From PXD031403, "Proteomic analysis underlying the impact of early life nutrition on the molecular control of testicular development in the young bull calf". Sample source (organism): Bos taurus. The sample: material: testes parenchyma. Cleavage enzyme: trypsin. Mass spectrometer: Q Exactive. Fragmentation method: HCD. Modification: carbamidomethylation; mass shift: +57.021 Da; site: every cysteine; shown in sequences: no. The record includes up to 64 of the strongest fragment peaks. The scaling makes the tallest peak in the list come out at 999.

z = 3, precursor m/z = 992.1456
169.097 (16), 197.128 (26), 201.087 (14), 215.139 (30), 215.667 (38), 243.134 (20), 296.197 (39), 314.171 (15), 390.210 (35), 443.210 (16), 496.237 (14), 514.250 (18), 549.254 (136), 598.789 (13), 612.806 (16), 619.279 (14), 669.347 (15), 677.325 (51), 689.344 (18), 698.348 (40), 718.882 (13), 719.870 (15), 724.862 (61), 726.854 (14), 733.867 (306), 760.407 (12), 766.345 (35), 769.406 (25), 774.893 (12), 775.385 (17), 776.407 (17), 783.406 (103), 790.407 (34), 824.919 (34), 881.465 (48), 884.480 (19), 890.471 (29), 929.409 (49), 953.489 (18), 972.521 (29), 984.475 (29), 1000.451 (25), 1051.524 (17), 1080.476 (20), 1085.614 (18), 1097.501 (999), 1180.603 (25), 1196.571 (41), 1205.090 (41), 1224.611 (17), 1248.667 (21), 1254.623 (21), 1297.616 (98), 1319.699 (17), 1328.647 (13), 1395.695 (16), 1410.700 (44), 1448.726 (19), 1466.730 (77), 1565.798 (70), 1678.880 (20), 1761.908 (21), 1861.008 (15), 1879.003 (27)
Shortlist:
* ATFM[Oxidation]VGSYGPRPEEYEFLTPIEEAPK (confidence 60%)
Measured neutral mass: 2973.415 Da
Peak labels: y8 (884.48), y12++ (718.88), y13 (1565.80), y13++ (783.41), y18++ (1051.52), y21++ (1205.09), y22++ (1254.62), y6-NH3 (669.35), y13-NH3++ (774.89), y21-NH3++ (1196.57)
Looks chimeric with: EIAEAYLGHPVTNAVITVPAYFNDSQR/3 at m/z 992.50, with b2 (243.13), b3 (314.17), y3 (390.21), y5 (619.28), b7 (790.41), y8 (1000.45), y9 (1097.50), b11 (1180.60), b13 (1395.70), b14 (1466.73), b16 (1678.88), b18 (1879.00)